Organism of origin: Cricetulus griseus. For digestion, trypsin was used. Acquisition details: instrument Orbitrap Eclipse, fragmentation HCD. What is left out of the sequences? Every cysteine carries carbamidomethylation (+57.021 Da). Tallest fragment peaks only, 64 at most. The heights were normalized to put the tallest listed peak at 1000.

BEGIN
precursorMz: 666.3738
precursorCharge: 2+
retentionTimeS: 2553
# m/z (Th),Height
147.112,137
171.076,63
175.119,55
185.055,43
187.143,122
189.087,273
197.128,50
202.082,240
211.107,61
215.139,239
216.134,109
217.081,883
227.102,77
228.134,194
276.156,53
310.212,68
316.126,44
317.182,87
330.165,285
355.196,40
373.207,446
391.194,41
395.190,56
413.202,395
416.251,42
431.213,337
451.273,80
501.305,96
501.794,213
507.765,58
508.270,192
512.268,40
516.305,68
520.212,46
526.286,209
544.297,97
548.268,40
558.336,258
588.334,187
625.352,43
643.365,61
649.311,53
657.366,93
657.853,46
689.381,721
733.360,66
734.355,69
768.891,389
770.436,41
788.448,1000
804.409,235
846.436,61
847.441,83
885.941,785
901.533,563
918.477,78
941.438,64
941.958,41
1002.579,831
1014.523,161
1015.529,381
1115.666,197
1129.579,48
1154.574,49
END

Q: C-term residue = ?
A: Lysine, symbol K.

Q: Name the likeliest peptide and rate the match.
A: SEITLVTSKPEK
Match probability: 99%
Also possible: n/a

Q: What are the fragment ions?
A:
147.112 y1
187.143 internal IT-CO
189.087 a2
197.128 internal IT-H2O
215.139 internal IT
216.134 internal SK
217.081 b2
227.102 internal PE
276.156 y2
317.182 internal TSK
330.165 b3
355.196 y3-H2O
373.207 y3
413.202 b4-H2O
416.251 internal VTSK
431.213 b4
451.273 y8^2
501.305 y4
501.794 y9^2
516.305 a5
526.286 b5-H2O
544.297 b5
558.336 y10^2
588.334 y5
625.352 b6-H2O
643.365 b6
657.366 p-H2O^2
689.381 y6
770.436 y7-H2O
788.448 y7
901.533 y8
1002.579 y9
1115.666 y10

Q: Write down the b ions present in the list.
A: b2, b3, b4, b5 and b6.